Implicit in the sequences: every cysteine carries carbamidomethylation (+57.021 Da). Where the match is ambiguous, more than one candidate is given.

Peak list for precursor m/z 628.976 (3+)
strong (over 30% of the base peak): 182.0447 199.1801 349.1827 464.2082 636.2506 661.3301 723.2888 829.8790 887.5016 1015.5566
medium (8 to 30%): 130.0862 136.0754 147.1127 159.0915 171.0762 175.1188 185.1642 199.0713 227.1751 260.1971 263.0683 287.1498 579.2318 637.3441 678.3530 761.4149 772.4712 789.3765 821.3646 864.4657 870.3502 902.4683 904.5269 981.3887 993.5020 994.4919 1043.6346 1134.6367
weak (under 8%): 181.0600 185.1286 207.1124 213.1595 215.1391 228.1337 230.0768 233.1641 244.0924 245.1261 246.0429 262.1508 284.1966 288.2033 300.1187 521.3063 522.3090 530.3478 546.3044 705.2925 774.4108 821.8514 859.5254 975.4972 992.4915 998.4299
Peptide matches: {"LIFRLEDQFSGDDSSR": "99%"}
PTMs: none | Theoretical neutral mass: 1883.9014 Da | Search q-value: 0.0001 | Order not fixed by the main ion series: F3-R4, L5-E6
Fragment assignments: 723.2888 (y7), 199.1801 (a2), 636.2506 (y6), 887.5016 (b7), 1015.5566 (b8), 349.1827 (y3), 464.2082 (y4), 829.8790 (y14++), 870.3502 (y8), 175.1188 (y1), 579.2318 (y5), 227.1751 (b2), 821.3646 (y14-NH3++), 772.4712 (b6), 981.3887 (y9-NH3), 262.1508 (y2), 245.1261 (y2-NH3), 998.4299 (y9), 530.3478 (b4), 244.0924 (int DQ), 546.3044 (int FRLE), 705.2925 (y7-H2O)

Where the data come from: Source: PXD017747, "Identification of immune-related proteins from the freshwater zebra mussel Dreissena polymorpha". Species: Dreissena polymorpha. Digestion: trypsin. Measurements were performed with Q Exactive HF as the instrument.